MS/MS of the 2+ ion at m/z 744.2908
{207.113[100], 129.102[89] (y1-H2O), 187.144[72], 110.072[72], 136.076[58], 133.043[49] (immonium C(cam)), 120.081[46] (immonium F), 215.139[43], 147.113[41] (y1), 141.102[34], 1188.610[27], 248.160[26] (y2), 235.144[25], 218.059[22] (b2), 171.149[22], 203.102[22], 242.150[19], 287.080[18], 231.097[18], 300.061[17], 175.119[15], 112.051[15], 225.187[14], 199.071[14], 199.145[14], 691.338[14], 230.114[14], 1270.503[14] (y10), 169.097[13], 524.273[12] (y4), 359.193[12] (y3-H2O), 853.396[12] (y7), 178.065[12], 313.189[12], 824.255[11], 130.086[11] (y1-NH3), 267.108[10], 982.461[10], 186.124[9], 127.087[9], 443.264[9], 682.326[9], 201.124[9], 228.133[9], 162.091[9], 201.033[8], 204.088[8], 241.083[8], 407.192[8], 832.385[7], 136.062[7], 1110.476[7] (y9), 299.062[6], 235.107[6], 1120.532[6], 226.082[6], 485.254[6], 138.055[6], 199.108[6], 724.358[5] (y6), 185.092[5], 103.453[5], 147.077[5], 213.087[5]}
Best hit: GC[Carbamidomethyl]C[Carbamidomethyl]QEEAQ[Deamidated]FETK (probable, 95%)
Formula: C59H90N16O25S2 | Monoisotopic mass: 1486.5704 Da | Error: -2.3 ppm | Matched intensity: 28% | Measured neutral mass: 1486.567 Da

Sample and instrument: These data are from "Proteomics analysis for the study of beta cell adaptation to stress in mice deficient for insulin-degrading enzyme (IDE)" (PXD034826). Species: Mus musculus. Recorded for this sample: strain: NOD; material: pancreatic islets. The digest was prepared with trypsin. MS instrument: timsTOF. Where isotope peaks gave a fragment's charge, it was converted to its singly charged m/z.